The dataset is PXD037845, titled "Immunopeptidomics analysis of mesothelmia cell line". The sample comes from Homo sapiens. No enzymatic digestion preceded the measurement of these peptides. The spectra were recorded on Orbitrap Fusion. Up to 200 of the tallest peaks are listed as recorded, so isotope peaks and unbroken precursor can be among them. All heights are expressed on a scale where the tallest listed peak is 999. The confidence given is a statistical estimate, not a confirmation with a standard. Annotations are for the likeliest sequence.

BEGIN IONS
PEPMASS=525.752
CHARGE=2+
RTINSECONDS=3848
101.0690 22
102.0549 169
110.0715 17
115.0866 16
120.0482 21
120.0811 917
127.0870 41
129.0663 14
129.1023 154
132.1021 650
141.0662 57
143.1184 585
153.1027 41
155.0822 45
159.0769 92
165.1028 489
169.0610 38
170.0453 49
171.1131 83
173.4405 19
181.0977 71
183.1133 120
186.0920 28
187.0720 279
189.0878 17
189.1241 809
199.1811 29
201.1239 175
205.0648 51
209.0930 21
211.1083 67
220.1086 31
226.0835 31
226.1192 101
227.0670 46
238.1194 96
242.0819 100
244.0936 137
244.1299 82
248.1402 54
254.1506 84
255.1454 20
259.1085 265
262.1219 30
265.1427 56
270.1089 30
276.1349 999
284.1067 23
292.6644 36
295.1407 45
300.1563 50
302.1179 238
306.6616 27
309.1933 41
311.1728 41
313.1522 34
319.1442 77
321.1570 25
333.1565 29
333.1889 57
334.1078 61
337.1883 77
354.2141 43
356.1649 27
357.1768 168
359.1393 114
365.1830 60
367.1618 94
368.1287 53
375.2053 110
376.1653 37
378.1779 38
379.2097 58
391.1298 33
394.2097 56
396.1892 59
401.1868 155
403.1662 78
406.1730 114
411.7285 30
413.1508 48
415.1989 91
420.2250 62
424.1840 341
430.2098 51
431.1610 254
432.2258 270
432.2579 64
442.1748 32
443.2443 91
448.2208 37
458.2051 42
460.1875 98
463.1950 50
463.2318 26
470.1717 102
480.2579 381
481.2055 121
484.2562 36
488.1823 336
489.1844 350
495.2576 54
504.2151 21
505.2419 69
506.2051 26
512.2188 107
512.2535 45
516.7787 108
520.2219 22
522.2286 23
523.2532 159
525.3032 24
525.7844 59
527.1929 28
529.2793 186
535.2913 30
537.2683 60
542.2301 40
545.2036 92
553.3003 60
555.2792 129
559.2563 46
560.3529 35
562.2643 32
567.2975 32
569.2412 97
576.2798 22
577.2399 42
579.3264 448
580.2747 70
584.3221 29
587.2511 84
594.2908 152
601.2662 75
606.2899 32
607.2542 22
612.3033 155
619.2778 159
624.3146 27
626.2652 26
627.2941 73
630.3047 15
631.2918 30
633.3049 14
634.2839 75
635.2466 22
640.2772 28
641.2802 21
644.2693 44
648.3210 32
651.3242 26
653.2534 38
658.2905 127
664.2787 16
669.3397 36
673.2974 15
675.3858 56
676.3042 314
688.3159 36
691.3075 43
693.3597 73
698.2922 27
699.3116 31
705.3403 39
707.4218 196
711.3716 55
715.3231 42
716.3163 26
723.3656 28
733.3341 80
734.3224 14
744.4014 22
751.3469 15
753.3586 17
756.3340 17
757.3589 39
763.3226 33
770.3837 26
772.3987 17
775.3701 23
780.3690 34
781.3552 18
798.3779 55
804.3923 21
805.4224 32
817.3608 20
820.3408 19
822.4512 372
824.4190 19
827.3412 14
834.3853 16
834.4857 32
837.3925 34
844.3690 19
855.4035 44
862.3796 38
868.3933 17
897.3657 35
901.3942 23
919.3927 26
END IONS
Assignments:
y1 132.1021
y2 189.1241
y5 522.2286
y6 619.2778
y8 775.3701
b2 276.1349
b3 375.2053
b4 432.2258
b5 529.2793
b7 733.3341
b8 862.3796
b9 919.3927
y2-H2O 171.1131
y3-H2O 300.1563
y4-H2O 357.1768
y5-H2O 504.2151
y6-CH4SO 555.2792
y6-H2O 601.2662
y7-CH4SO 612.3033
y7-H2O 658.2905
y8-CH4SO 711.3716
y8-H2O 757.3589
b2-NH3 259.1085
b4-NH3 415.1989
b5-NH3 512.2535
b7-CH4SO 669.3397
b7-H2O 715.3231
b7-NH3 716.3163
b8-CH4SO 798.3779
b8-H2O 844.3690
b9-CH4SO 855.4035
b9-H2O 901.3942
a2 248.1402
a7 705.3403
a8 834.3853
internal-GEG-H2O 226.0835
internal-GEG 244.0936
internal-VGP 254.1506
internal-GPM[Oxidation] 302.1179
internal-M[Oxidation]GE 334.1078
internal-GPM[Oxidation]G 359.1393
internal-M[Oxidation]GEG 391.1298
internal-VGPM[Oxidation] 401.1868
internal-PM[Oxidation]GE 431.1610
internal-PM[Oxidation]GEG 488.1823
imm. E 102.0549
imm. F 120.0811
Peptide candidates:
- FQVGPM[Oxidation]GEGL	0.99
Mods: oxidation on M6; Molecular formula: C46H71N11O15S; Intensity explained: 42%; Cleavages seen: 7 of 9; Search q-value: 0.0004; Source protein: Integrin alpha-3 (ITGA3, P26006)
Looks chimeric with: EVDKVTGRF, charge 2, m/z 525.78; its peaks: y3 379.2097, y4 480.2579, y5 579.3264, y6 707.4218, y7 822.4512